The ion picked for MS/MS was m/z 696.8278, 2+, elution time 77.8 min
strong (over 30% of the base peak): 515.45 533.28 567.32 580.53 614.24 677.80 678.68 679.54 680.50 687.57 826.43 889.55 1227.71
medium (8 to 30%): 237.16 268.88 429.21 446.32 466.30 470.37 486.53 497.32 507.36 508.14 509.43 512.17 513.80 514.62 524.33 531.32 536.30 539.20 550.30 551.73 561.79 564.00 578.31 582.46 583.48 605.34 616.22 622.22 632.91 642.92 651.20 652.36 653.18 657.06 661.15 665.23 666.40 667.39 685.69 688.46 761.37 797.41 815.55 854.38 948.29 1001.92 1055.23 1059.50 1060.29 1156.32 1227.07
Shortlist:
1. DYLFGVMTQTAF - almost certain
Mods: none
Theoretical neutral mass: 1391.6431 Da
Mass error: -1.5 ppm
Explained intensity: 24%
Cleavages seen: 6 of 11
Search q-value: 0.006
Taxon: Butyrivibrio fibrisolvens
Termini: one end was not made by the enzyme
Peak annotations: 237.16 -> y2+, 466.30 -> y4+, 539.20 -> b4+, 550.30 -> y5-NH3+, 567.32 -> y5+, 578.31 -> b5-H2O+, 687.57 -> p-H2O++, 797.41 -> y7+, 826.43 -> b7+, 854.38 -> y8+, 1156.32 -> b10+, 1227.71 -> b11+

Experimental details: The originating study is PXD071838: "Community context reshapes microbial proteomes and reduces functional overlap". Seven gut bacterial species were grown in YCFA medium with wheat straw fiber or fructose as single cultures, pairwise cultures and four-member consortia to test how community partners reshape each species' proteome. Cell pellets and culture supernatants were profiled by GeLC-MS/MS or fractionated shotgun proteomics. Proteolysis: trypsin. How were the ions fragmented? By CID. Fragment tolerance: 0.5 m/z.